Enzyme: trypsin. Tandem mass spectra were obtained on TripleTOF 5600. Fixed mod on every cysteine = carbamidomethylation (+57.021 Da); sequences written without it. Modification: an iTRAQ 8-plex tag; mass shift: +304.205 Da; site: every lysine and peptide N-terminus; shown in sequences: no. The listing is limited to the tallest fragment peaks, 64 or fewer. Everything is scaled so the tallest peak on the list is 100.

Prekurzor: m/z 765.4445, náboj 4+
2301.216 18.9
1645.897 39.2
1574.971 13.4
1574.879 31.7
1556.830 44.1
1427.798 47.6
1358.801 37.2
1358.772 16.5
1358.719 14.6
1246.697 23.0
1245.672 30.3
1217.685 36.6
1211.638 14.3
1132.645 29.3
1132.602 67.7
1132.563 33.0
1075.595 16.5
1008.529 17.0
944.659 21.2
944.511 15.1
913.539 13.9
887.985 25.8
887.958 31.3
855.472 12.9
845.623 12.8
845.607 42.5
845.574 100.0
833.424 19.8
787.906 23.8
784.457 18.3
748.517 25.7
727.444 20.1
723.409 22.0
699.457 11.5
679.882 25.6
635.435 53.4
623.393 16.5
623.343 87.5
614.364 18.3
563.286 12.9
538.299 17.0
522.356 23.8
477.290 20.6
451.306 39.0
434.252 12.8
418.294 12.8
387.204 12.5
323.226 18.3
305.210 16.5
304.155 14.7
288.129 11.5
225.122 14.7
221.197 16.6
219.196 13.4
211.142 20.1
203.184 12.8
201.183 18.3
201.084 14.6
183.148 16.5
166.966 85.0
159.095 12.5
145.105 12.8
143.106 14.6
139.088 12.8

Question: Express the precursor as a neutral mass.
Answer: 3057.749 Da, from (m/z − 1.00728) × 4.

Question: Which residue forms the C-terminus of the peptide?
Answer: K (lysine).

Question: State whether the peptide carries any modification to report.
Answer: The answer is no.

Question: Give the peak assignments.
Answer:
* 522.356 = y2
* 635.435 = y3
* 748.517 = y4
* 845.574 = y5
* 944.659 = y6
* 477.290 = b2
* 614.364 = b3
* 727.444 = b4
* 784.457 = b5
* 1075.595 = b8
* 538.299 = b8^2
* 1132.602 = b9
* 1245.672 = b10
* 623.343 = b10^2
* 1358.772 = b11
* 679.882 = b11^2
* 723.409 = b12^2
* 1574.879 = b13
* 1645.897 = b14
* 887.958 = b15^2
* 944.511 = b16^2
* 1008.529 = b17^2
* 1427.798 = b12-18
* 1556.830 = b13-18
* 1217.685 = a10
* 183.148 = internal PI-28
* 211.142 = internal PI
* 305.210 = cleaved tag

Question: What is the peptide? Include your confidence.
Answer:
1) ATHLGAGYGLLSEAELQVVPIIAK	99%

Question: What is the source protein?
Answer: Thyroid hormone receptor interactor 10 (TRIP10, A0ABI8ASS8), residues 224 to 247.